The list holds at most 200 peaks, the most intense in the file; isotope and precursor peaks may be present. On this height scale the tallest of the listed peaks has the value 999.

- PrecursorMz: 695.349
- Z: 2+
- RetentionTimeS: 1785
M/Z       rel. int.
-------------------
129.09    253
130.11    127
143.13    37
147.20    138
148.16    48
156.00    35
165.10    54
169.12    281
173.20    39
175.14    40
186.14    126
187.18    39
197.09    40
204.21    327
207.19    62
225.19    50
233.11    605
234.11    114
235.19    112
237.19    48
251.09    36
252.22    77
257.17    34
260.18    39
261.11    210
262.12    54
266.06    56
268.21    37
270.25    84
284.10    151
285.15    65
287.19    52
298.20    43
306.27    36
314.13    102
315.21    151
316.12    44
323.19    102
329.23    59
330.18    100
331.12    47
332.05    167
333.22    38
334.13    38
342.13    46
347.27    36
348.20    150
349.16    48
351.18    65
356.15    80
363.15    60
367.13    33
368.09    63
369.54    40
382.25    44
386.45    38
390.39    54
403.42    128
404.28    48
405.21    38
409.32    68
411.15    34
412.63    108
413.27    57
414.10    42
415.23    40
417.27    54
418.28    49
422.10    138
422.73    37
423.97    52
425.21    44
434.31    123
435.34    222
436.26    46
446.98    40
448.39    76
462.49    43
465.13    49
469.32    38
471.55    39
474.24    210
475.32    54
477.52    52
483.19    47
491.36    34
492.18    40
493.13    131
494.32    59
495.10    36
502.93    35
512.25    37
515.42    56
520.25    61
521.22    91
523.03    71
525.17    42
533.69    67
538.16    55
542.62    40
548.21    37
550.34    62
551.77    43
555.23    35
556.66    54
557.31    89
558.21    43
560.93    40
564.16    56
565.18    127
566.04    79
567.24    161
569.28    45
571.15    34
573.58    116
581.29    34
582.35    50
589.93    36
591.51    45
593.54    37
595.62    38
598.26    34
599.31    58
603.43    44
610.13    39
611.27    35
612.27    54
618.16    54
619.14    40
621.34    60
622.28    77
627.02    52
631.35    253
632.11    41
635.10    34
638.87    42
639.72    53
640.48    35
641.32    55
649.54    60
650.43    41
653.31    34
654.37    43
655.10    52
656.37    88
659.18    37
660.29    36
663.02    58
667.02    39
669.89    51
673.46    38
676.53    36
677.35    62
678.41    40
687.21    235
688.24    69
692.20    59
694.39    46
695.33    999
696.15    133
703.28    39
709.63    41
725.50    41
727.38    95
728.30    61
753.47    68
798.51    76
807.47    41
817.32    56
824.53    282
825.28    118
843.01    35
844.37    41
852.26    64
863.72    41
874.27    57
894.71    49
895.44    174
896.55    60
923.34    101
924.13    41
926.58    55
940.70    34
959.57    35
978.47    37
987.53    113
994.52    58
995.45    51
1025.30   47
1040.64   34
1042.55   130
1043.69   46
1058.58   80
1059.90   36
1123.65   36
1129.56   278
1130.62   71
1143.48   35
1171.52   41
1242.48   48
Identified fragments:
* 147.20 = y1 +K
* 204.21 = y2 +G
* 332.05 = y3 +Q
* 403.42 = y4 +A
* 474.24 = y5 +A
* 687.21 = y7 +NV
* 824.53 = y8 +H
* 895.44 = y9 +A
* 448.39 = y9(2+)
* 1042.55 = y10 +F
* 1129.56 = y11 +S
* 261.11 = b2 +M(+15.99)I
* 348.20 = b3 +S
* 703.28 = b6 +FAH
* 817.32 = b7 +N
* 987.53 = b9 +VA
* 1058.58 = b10 +A
* 129.09 = y1-18
* 186.14 = y2-18
* 314.13 = y3-18
* 315.21 = y3-17
* 330.18 = b3-18
* 548.21 = b5-18
* 233.11 = a2
* 404.28 = y4 isotope
* 475.32 = y5 isotope
* 688.24 = y7 isotope
* 896.55 = y9 isotope
* 1043.69 = y10 isotope
* 1130.62 = y11 isotope
Peptide matches:
  M(+15.99)ISFAHNVAAQGK - 99%
Modified residues: oxidation on M1 | Calculated mass: 1388.6871 Da | Backbone bonds with an ion: 11 of 12 | Protein match: Rab GDP dissociation inhibitor beta (GDI2, P50395) | Location: 336-348 | Species: Homo sapiens | Peptide ends: one end was not made by the enzyme

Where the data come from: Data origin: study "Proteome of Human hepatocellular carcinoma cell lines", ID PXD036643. The sample material stems from Homo sapiens. Experimental condition: run type: fraction series; strain: HCCLM3; material: cultured cells; health: hepatocellular carcinoma; medium: DMEM with 10% fetal bovine serum; extract: whole-cell lysate tryptic peptides, high-pH reversed-phase fractionated; fraction: 6. The proteins were cleaved with trypsin. Peptides were fragmented with HCD and the spectra were recorded on Q Exactive HF. Expect fragment mass errors of up to 0.5 m/z.